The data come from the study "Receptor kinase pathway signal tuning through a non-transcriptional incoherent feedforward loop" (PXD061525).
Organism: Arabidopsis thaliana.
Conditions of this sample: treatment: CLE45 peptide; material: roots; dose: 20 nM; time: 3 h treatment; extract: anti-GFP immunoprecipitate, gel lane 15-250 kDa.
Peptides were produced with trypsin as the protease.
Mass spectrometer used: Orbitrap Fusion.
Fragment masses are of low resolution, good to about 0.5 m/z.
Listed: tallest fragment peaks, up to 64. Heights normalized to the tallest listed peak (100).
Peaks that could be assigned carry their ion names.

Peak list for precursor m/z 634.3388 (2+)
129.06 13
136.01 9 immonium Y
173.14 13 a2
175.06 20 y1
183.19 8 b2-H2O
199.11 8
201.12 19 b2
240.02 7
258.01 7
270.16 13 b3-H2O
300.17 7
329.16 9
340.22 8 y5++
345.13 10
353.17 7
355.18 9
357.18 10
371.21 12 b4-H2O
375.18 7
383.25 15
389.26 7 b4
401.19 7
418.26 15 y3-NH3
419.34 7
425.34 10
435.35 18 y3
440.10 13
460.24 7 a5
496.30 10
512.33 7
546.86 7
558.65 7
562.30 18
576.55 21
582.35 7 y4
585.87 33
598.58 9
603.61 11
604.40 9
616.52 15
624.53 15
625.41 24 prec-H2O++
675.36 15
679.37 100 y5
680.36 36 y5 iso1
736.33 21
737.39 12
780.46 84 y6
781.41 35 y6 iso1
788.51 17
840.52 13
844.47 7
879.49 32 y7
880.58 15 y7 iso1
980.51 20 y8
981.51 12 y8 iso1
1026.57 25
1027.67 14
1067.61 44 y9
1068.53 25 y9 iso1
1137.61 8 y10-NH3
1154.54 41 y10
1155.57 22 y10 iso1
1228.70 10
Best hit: ISSTVTPFPYR, probability 0.99
Modified residues: none | Formula: C59H90N14O17 | Monoisotopic mass: 1266.6608 Da | Explained intensity: 60% | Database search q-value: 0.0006 | Observed mass: 1266.663 Da